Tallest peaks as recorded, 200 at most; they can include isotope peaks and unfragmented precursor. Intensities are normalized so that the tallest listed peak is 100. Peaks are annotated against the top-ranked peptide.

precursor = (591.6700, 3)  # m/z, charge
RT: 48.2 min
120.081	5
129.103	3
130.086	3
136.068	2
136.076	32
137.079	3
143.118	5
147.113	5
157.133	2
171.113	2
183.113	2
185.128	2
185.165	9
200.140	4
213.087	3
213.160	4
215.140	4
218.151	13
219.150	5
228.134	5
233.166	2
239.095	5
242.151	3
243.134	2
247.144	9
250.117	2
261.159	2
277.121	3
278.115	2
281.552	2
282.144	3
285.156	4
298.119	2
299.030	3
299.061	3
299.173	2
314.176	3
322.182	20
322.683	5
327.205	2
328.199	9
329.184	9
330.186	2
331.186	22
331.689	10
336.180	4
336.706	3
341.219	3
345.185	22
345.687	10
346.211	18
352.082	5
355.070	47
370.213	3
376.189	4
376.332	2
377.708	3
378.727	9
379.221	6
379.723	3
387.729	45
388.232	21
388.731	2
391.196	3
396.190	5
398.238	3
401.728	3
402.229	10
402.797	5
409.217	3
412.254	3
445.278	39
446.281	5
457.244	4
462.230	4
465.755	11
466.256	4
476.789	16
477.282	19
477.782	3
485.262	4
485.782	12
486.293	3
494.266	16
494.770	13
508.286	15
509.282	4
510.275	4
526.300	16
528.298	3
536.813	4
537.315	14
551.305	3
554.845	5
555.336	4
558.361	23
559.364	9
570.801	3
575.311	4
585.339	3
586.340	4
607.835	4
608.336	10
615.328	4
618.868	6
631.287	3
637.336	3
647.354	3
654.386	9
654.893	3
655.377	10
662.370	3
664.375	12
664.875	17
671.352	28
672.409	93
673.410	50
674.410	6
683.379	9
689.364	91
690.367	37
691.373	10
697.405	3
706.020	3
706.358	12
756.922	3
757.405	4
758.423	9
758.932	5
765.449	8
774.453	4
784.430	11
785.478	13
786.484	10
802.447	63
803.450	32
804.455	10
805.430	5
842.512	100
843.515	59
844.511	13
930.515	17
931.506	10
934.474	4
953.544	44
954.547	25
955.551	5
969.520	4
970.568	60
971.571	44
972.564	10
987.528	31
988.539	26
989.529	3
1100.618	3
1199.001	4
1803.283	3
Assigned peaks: 147.113 y1 +K, 218.151 y2 +A, 346.211 y3 +Q, 445.278 y4 +V, 558.361 y5 +L, 672.409 y6 +N, 336.706 y6^2, 785.478 y7 +I, 842.512 y8 +G, 970.568 y9 +Q, 485.782 y9^2, 931.506 b7, 551.305 b9^2 +GI, 664.875 b11^2 +NL, 129.103 y1-18, 130.086 y1-17, 200.140 y2-18, 329.184 y3-17, 655.377 y6-17, 328.199 y6-17^2, 953.544 y9-17, 477.282 y9-17^2, 509.282 b4-18, 457.244 b7-18^2, 805.430 b14-17^2, 143.118 int(GI-28), 171.113 int(GI), 185.165 int(LV-28), 213.160 int(LV), 228.134 int(IN), 242.151 int(IQ), 278.115 int(NY), 285.156 int(GIN), 299.173 int(IQG), 327.205 int(NLV), 341.219 int(INL), 391.196 int(NYI), 398.238 int(GINL), 412.254 int(IQGI), 136.076 immonium Y, 137.079 immonium Y 13C, 330.186 y3-17 13C, 446.281 y4 13C, 477.782 y9-17^2 13C, 559.364 y5 13C, 673.410 y6 13C, 674.410 y6 13C2, 786.484 y7 13C, 843.515 y8 13C, 844.511 y8 13C2, 954.547 y9-17 13C, 955.551 y9-17 13C2, 971.571 y9 13C
Best match: (ac)-EIKNYIQGINLVQAK
Assignment confidence: strong, 95%
Modifications: acetylation on the N-terminus; Precursor error: +2.8 ppm; Intensity explained: 46%; Protein's organism: Homo sapiens; Precursor neutral mass: 1771.988 Da; Order not shown by the fragments: E1-I6

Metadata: The biological source of the sample is Homo sapiens. enzyme=trypsin. Acquired with HCD fragmentation.